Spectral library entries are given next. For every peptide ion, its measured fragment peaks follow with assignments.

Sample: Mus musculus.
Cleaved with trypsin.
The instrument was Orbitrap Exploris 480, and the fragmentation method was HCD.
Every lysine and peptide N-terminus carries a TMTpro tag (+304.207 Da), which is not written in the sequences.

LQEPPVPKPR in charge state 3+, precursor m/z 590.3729
120.08 917
123.12 129
136.08 400
158.09 111 y1-NH3
159.09 251
165.10 130
175.12 451 y1
186.09 150
230.17 467
232.18 156
233.18 222
235.12 178
255.15 121 y2-NH3
272.17 172 y2
276.14 198
305.22 724 cleaved tag
359.17 108
388.29 281
390.31 141 a1
401.27 101 y4^2+
418.30 517 b1
444.26 113
451.32 999
461.31 213
491.30 235
499.33 111 y6^2+
514.66 121
530.37 117
546.36 375 b2
547.86 676 y7^2+
579.38 226
592.69 106
647.41 170 a3
675.41 813 b3
692.47 118
717.37 281
784.51 192 y4-NH3
801.53 390 y4
804.44 143
804.49 234
804.99 313
805.44 152
806.50 309
933.57 148
934.57 195
937.58 111
938.58 192
940.59 186
997.66 344 y6
1018.64 265
1021.64 177
1094.71 973 y7
1223.76 117 y8
1351.82 120 y9
1446.73 140
1446.85 243
1448.73 154
1448.85 243
1451.84 115
1452.85 165
1454.85 208
1456.88 219
1458.89 266
1460.89 218
Est. probability: 99%

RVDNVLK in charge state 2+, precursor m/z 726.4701
179.17 20
230.17 56
232.18 30
233.18 53
305.22 68 cleaved tag
388.29 37
419.30 24
444.29 10
451.32 210 y1
461.32 42 b1
497.29 14
532.39 14 a2
560.39 16 b2
562.36 12
564.41 37 y2
577.41 27
579.38 32
603.43 18
630.39 17
637.89 10
658.39 41 b3-NH3
663.48 15 y3
675.42 308 b3
691.41 11
692.44 17
705.46 11
717.46 16 precursor-H2O^2+
717.96 124 precursor-NH3^2+
772.43 28 b4-NH3
777.52 71 y4
789.46 36 b4
803.48 22
833.53 12
860.53 30 a5
871.50 40 b5-NH3
888.53 22 b5
892.55 15 y5
973.62 48 a6
984.59 35 b6-NH3
991.62 21 y6
1001.61 54 b6
1019.62 102
1147.72 24
1201.73 14
1202.73 18
1219.76 67
1222.77 23
1231.76 19
1248.77 14
1249.77 15
1256.74 18
1272.78 40
1273.77 160
1274.77 168
1279.79 14
1289.80 169
1290.80 676
1291.79 999
1296.81 68
1317.80 11
1318.79 25
1319.79 50
1320.79 59
Est. probability: 99%

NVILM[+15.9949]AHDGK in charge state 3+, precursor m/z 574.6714
120.08 98
158.09 76
175.12 446
181.11 103 int(AH-CO)
187.15 56
209.10 87 int(AH)
230.07 79
230.17 188
233.18 105
253.09 204 int(HD)
286.15 84
305.22 178 cleaved tag
316.21 103
324.13 59 int(AHD)
326.15 69
326.17 94
372.75 123
376.29 93
380.72 367 y4^2+
388.29 95
404.29 111
416.24 82 y5^2+
419.26 296 b1
434.93 53
451.32 237 y1
459.76 66
460.27 106
470.28 75
490.33 181 a2
504.32 94
508.34 761 y2
514.30 57
518.33 999 b2
524.29 95
524.79 380
528.17 78
530.31 78
536.32 52
553.34 264 precursor-CH4SO^3+
557.20 72
557.31 89
570.84 58
603.42 185 a3
623.37 816 y3
631.41 839 b3
649.33 154
650.34 161
716.50 71 a4
744.50 843 b4
748.94 66
749.44 84
750.94 120
751.44 196
760.43 368 y4
763.43 57
781.44 59
784.44 60
827.54 290 b5-CH4SO
831.47 195 y5
891.54 127 b5
898.57 222 b6-CH4SO
914.51 145 y6-CH4SO
962.57 69 b6
1027.59 144 y7-CH4SO
Est. probability: 99%

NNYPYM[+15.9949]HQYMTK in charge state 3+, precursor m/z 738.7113
136.08 324 imm(Y)
136.89 71
156.09 71
178.84 72
190.01 76
193.11 77
230.17 118
232.18 103
233.18 132
248.20 86
251.21 84
261.12 89 int(YP)
266.13 156 int(HQ)
302.12 76
305.22 104 cleaved tag
344.16 96
348.69 118
364.91 74
397.22 90
406.20 96
408.16 162 int(PYM[+15.9949])
418.30 160
419.26 120 b1
451.32 409 y1
474.80 75
479.75 80
482.80 338
493.79 105
494.78 133
533.30 462 b2
540.23 80
549.17 82
552.37 488 y2
554.70 78
554.75 71
556.30 102 y6^2+
564.70 71
588.80 183
589.30 279
597.31 165
629.81 92
652.82 242
668.37 354 a3
679.33 115
683.41 475 y3
684.83 120 b8^2+
696.37 999 b3
721.35 106
727.88 90
734.36 103
846.48 688 y4
874.05 77
928.49 189 a5
956.49 463 b5
974.54 214 y5
986.99 116
994.99 105
1039.53 209 b6-CH4SO
1103.52 148 b6
1111.60 131 y6
1217.31 71
1475.74 74
1656.82 79
1735.96 78
Est. probability: 99%